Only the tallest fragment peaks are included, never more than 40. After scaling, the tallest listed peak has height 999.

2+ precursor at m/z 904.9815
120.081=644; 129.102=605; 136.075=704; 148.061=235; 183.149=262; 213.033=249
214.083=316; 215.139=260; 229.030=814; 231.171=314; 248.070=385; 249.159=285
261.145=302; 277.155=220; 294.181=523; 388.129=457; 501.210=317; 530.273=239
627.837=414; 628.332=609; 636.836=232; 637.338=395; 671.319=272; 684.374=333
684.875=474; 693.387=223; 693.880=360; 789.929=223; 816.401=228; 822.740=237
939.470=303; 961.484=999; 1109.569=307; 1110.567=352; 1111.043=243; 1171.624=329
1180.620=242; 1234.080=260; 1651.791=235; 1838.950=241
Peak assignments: b_8 = 961.484, imm. Y = 136.075, imm. F = 120.081, b_5 = 628.332, b_12-NH3²⁺ = 684.875, b_11-H2O²⁺ = 627.837, b_12-H2O²⁺ = 684.374, b_10 = 1171.624, y_2 = 261.145, y_1 = 148.061, b_11²⁺ = 636.836, b_12²⁺ = 693.387
Possible peptides: {"KHSQFIGYPITLYLE": 0.50, "KHSQFLGYPITLYLE": 0.50}
These differ only by I and L, which have the same mass.

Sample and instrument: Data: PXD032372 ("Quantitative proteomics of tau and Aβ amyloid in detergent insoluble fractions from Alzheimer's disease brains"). Sample origin: Homo sapiens. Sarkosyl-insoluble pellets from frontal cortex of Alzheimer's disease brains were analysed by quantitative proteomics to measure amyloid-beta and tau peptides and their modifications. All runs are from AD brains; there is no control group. Sample details: material: frontal cortex; clinical group: Alzheimer's disease. Digestion: Lys-N. MS instrument: Orbitrap Eclipse | fragmentation: HCD.